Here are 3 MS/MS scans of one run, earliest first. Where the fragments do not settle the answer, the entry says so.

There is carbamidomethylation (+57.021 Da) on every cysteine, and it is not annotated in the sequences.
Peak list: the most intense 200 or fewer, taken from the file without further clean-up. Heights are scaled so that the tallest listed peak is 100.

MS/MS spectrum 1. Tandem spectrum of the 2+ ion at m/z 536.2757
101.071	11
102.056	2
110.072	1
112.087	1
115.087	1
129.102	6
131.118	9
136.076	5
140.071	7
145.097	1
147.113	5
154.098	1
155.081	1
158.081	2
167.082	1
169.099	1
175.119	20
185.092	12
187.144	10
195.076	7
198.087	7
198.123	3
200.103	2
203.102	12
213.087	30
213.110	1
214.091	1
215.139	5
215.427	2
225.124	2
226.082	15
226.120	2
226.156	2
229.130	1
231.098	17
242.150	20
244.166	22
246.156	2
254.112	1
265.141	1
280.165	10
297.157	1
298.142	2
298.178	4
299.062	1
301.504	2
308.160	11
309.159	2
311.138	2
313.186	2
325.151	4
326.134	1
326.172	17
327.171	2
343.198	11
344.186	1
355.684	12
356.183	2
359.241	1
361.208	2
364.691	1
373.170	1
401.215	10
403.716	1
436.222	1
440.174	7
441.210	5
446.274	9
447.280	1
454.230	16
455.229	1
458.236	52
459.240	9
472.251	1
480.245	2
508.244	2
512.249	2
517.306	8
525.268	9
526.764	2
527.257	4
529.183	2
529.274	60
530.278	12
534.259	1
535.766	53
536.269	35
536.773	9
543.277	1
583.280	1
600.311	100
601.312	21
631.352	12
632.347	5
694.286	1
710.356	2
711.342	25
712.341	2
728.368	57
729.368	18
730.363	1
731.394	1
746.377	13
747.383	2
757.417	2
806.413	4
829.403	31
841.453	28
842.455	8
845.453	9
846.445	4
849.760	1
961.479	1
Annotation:
- 175.119: y1
- 401.215: y3
- 458.236: y4
- 529.274: y5
- 265.141: y5^2
- 600.311: y6
- 728.368: y7
- 364.691: y7^2
- 841.453: y8
- 231.098: b2
- 344.186: b3
- 543.277: b5
- 441.210: y4-NH3
- 512.249: y5-NH3
- 583.280: y6-NH3
- 710.356: y7-H2O
- 711.342: y7-NH3
- 355.684: y7-H2O^2
- 213.087: b2-H2O
- 326.172: b3-H2O
- 454.230: b4-H2O
- 525.268: b5-H2O
- 102.056: a1
- 203.102: a2
- 155.081: internal GP
- 187.144: internal TL-CO
- 200.103: internal QA
- 215.139: internal TL
- 226.120: internal AGP
- 242.150: internal LQ
- 297.157: internal AAGP
- 313.186: internal LQA
- 343.198: internal TLQ
- 101.071: immonium Q
- 112.087: immonium R-NH3
- 214.091: b2-H2O iso1
- 356.183: y7-H2O^2 iso1
- 459.240: y4 iso1
- 530.278: y5 iso1
- 601.312: y6 iso1
- 712.341: y7-NH3 iso1
- 729.368: y7 iso1
- 842.455: y8 iso1
Top candidate: ETLQAAGPER (98%)
Share of listed intensity explained: 61%; Bonds covered: 7 of 9; Observed mass: 1070.537 Da

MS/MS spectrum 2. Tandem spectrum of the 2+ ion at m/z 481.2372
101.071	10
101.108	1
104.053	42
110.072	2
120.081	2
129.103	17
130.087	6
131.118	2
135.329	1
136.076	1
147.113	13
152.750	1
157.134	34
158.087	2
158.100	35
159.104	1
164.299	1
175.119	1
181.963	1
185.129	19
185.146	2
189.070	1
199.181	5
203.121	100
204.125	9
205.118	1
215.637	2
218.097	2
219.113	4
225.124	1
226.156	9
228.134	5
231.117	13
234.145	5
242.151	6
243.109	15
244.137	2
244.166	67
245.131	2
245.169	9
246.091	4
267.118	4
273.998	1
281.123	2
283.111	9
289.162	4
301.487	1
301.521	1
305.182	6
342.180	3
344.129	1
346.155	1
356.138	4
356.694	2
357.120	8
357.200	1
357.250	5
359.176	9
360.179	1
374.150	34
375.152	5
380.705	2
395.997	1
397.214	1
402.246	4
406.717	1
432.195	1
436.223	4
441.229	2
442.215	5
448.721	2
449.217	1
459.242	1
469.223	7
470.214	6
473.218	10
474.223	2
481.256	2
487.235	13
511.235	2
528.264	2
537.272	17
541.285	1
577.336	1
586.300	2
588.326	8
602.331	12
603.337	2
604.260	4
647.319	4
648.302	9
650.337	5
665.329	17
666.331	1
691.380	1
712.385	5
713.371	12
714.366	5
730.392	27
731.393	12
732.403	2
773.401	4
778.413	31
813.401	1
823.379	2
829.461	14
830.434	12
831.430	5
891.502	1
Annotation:
- 175.119: y1
- 289.162: y3
- 402.246: y4
- 588.326: y5
- 773.401: y7
- 830.434: y8
- 189.070: b2
- 246.091: b3
- 374.150: b4
- 813.401: y8-NH3
- 356.138: b4-H2O
- 357.120: b4-NH3
- 218.097: a3
- 346.155: a4
- 101.071: immonium Q
- 104.053: immonium M
- 375.152: b4 iso1
Top candidate: MGGQWLGGR (85%) or anything else (15%)
Share of listed intensity explained: 17%; Bonds covered: 7 of 8; Observed mass: 960.460 Da
Likely also present: MVQNMIPK/2 at m/z 480.75, with y1 147.113, b2 231.117, y2 244.166, y3 357.250, b3 359.176, b4 473.218, y5 602.331, b5 604.260, y6 730.392, y7 829.461

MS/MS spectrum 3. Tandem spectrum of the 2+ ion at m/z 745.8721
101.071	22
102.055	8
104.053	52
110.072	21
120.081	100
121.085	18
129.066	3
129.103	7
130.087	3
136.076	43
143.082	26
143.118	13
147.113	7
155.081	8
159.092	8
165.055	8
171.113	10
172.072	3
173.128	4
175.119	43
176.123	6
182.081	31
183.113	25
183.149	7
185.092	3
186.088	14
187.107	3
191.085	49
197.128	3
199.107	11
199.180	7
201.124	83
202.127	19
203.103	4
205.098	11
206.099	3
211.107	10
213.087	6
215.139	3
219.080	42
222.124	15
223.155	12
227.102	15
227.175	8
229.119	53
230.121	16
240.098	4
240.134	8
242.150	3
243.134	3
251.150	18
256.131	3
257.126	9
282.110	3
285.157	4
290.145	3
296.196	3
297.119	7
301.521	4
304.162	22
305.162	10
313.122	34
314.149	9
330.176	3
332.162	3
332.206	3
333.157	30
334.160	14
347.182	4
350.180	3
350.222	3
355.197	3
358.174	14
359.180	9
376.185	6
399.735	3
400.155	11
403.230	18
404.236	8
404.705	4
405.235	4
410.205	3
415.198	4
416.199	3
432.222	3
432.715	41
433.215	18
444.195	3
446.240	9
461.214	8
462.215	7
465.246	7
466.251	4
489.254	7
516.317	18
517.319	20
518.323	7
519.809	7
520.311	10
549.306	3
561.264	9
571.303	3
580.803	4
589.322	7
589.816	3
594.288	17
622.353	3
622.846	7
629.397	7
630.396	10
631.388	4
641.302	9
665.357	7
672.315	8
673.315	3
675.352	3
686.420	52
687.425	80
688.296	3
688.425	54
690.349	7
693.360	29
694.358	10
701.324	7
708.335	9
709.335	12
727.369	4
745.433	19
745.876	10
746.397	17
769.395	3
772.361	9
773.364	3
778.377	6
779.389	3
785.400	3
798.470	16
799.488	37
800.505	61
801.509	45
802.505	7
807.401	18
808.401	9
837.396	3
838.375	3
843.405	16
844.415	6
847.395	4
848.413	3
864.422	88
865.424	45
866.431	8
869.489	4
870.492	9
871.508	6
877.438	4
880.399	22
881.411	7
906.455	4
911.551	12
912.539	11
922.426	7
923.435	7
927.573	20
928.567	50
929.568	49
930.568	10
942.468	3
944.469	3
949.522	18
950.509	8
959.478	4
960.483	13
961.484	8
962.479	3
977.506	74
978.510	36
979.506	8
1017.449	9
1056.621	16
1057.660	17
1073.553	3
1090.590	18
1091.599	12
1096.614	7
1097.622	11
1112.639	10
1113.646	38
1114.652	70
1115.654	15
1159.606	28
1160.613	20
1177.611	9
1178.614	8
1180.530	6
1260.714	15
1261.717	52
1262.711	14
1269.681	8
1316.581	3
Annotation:
- 175.119: y1
- 304.162: y2
- 432.222: y3
- 561.264: y4
- 708.335: y5
- 864.422: y6
- 432.715: y6^2
- 977.506: y7
- 489.254: y7^2
- 186.088: b2
- 594.288: b10^2
- 415.198: y3-NH3
- 847.395: y6-NH3
- 960.483: y7-NH3
- 1159.606: y9-NH3
- 297.119: b3-H2O
- 433.215: internal RFE
- 101.071: immonium Q
- 102.055: immonium E
- 120.081: immonium F
- 121.085: immonium F iso1
- 176.123: y1 iso1
- 305.162: y2 iso1
- 865.424: y6 iso1
- 866.431: y6 iso2
- 961.484: y7-NH3 iso1
- 962.479: y7-NH3 iso2
- 978.510: y7 iso1
- 979.506: y7 iso2
- 1160.613: y9-NH3 iso1
Top candidate: GQEQALRFEQER (40%) or anything else (60%)
Observed mass: 1489.730 Da

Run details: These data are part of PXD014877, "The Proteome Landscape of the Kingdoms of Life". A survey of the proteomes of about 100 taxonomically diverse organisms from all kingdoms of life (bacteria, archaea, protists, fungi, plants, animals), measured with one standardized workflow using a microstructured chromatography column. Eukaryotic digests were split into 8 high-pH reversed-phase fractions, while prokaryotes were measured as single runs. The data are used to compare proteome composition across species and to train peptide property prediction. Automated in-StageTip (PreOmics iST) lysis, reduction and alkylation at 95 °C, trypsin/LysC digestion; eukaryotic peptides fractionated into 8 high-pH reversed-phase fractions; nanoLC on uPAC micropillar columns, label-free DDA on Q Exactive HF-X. Sample conditions: organism: Gallus gallus; fraction: high-pH fraction 7. Digested with trypsin. Ion dissociation was performed by HCD.